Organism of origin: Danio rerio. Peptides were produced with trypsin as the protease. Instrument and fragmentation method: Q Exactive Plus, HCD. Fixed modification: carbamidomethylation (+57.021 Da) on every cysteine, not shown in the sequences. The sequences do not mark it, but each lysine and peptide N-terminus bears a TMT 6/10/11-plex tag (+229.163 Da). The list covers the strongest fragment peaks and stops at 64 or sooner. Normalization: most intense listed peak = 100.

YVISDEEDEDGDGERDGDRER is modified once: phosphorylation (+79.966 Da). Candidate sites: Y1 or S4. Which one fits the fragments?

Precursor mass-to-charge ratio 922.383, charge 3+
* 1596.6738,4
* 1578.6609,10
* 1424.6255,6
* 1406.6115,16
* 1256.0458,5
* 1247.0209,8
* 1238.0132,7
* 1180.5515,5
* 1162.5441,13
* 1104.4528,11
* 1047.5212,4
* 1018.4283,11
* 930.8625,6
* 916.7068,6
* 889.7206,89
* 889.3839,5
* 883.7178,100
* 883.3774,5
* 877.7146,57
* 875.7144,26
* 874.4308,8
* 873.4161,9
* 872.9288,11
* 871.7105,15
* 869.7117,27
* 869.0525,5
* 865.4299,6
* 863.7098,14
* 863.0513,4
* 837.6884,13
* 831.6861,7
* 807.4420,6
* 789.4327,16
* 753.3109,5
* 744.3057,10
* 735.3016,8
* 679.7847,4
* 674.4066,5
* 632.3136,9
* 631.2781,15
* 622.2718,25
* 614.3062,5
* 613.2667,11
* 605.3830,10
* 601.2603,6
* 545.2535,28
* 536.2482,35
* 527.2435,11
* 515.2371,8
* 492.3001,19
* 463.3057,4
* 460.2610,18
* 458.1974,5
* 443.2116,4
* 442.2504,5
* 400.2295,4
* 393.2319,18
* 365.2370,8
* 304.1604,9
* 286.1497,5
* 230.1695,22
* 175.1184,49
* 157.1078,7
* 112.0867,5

b1 at 393.2319, b2 at 492.3001 and b3 at 605.3830 will fit S4 but will not fit Y1. It sits on S4: YVIS[+79.9663]DEEDEDGDGERDGDRER.

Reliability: confident
Fragment assignments: 112.0867 (imm R-NH3), 157.1078 (y1-H2O), 175.1184 (y1), 230.1695 (whole tag), 286.1497 (y2-H2O), 304.1604 (y2), 365.2370 (a1), 393.2319 (b1), 442.2504 (y3-H2O), 443.2116 (y7-H2O++), 458.1974 (internal DGER), 460.2610 (y3), 492.3001 (b2), 536.2482 (y9-H2O++), 545.2535 (y9++), 605.3830 (b3), 622.2718 (y11-H2O++), 631.2781 (y11++), 632.3136 (y5), 674.4066 (b4-H3PO4), 679.7847 (y12-H2O++), 744.3057 (y13-H2O++), 753.3109 (y13++), 789.4327 (b5-H3PO4), 889.7206 (parent-H3PO4+++), 916.7068 (parent-NH3+++), 930.8625 (y16-H2O++), 1018.4283 (b16-H3PO4++), 1047.5212 (b7-H3PO4), 1104.4528 (b18-H3PO4++), 1162.5441 (b8-H3PO4), 1247.0209 (b20-H3PO4++), 1406.6115 (b10-H3PO4), 1578.6609 (b12-H3PO4)